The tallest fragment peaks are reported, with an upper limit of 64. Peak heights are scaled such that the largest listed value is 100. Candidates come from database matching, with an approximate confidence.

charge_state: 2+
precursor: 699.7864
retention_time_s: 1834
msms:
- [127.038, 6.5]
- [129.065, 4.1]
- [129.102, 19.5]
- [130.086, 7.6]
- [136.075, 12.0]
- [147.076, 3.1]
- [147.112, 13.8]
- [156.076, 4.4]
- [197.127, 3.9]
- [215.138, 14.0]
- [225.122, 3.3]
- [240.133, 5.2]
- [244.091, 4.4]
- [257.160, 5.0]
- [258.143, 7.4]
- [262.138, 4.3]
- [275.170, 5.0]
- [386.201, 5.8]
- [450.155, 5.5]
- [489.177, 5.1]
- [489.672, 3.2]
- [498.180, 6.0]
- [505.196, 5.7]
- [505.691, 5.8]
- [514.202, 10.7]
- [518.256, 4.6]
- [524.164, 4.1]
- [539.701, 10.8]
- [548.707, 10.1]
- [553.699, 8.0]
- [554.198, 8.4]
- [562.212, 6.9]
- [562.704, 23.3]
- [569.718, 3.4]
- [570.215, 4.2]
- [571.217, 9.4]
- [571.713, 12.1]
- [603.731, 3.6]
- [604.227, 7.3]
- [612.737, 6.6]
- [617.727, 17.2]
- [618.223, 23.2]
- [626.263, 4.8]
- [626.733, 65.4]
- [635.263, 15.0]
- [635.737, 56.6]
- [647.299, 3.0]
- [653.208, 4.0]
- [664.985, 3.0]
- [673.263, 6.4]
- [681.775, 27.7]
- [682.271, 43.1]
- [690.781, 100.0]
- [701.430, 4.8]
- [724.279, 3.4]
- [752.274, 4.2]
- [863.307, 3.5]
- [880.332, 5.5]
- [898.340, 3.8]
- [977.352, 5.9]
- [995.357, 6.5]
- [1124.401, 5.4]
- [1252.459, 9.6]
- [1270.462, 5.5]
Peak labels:
ion	m/z
y1-18	129.10
y1-17	130.09
y1	147.11
a2	215.14
b2-18	225.12
y2-18	257.16
y2-17	258.14
y2	275.17
y3-18	386.20
y8-18(2+)	505.20
y8-17(2+)	505.69
y8(2+)	514.20
y4	518.26
int(LENE[Cation:Ca])	524.16
y9-18(2+)	569.72
y9-17(2+)	570.22
y10-18(2+)	626.26
y10(2+)	635.26
y5	647.30
b5	653.21
prec-18(2+)	690.78
a6	724.28
b6	752.27
b7-18	863.31
b8-18	977.35
b8	995.36
b9	1124.40
b10	1252.46
Peptide candidates:
1. ELENEVENEQK and a calcium ion in place of two protons (+37.947 Da), position not fixed by the fragments 0.90

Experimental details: Origin (species): Mus musculus. The study examines how pancreatic cancer-induced cachexia changes the active kinome of skeletal muscle. Mice received orthotopic pancreatic cancer cells or a sham surgery. Quadriceps muscle was collected when tumour-bearing mice showed cachexia and was profiled by kinase inhibitor bead enrichment and LC-MS/MS. Recorded for this sample: strain: C57BL/6J; material: quadriceps muscle; extract: multiplexed kinase inhibitor bead enrichment. Proteolysis: trypsin. The instrument in this experiment was Q Exactive HF; ions were fragmented by HCD.